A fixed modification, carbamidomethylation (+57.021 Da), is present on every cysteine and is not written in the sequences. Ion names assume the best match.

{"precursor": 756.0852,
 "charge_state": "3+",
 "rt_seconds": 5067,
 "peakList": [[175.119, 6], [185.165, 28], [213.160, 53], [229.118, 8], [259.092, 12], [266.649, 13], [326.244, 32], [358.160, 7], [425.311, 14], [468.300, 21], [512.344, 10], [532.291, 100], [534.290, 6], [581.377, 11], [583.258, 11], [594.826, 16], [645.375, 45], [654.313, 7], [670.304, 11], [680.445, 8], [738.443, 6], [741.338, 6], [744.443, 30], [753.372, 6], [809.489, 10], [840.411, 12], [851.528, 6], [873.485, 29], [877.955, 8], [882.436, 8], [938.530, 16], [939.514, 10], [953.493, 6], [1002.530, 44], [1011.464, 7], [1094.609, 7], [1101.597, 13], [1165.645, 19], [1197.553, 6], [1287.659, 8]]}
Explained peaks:
175.119	y1
185.165	a2
213.160	b2
229.118	VE internal
259.092	EE internal
266.649	y4^2+
326.244	b3
358.160	VEE internal
425.311	b4
512.344	b5
532.291	y4
581.377	y5-CH4SO
645.375	y5
654.313	PELQDA internal
680.445	y6-CH4SO
738.443	b7
744.443	y6
809.489	y7-CH4SO
851.528	b8
873.485	y7
877.955	y15^2+
938.530	y8-CH4SO
1002.530	y8
1094.609	b10
1101.597	y9
1165.645	b11
1287.659	y11
Putative peptide: VLIVSPELQDAVEEVLPM(ox)LR
Confidence in the match: confident
Other possibilities: none in contention
Elemental formula: C101H172N24O32S
Monoisotopic mass: 2265.2290 Da
Precursor mass error: +2.1 ppm
Cleavages seen: 15 of 19
Observed mass: 2265.234 Da
Residues the ladder does not order: V1-L2, P6-E7, P17-L19

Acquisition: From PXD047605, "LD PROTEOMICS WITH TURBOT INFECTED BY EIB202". Species: Scophthalmus maximus. Conditions of this sample: material: liver lipid droplets; time: 48 hours post-injection; treatment: PBS injection (control). Proteins were digested with trypsin. Instrument: Q Exactive HF, HCD.